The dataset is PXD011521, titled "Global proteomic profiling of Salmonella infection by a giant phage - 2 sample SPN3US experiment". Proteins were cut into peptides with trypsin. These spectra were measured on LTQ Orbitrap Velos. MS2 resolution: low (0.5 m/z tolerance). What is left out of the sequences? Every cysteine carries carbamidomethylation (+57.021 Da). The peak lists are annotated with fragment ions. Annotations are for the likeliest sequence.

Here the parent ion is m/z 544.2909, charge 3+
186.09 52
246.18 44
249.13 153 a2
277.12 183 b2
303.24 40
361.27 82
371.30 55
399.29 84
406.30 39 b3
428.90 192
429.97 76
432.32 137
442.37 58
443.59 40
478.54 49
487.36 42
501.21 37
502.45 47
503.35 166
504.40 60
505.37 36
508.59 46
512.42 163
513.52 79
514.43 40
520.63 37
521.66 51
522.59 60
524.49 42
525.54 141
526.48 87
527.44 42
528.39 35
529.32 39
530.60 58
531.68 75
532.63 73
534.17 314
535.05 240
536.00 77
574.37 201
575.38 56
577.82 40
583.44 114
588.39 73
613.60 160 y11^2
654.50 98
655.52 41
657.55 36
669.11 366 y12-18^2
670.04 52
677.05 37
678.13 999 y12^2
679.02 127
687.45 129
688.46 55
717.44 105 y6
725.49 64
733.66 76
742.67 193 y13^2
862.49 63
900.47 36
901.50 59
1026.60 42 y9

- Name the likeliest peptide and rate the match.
  FEEAKPVLEEQLAK
Estimated confidence: high

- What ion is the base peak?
  The peak at m/z 678.13 is assigned to y12^2, which represents the last 12 residues (EAKPVLEEQLAK), charge 2+.

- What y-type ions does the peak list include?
  y6, y9, y11, y12 and y13.

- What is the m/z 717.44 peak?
  That's y6 at m/z 717.44, in other words the last 6 residues (EEQLAK), charge 1+.

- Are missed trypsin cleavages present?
  Zero missed sites.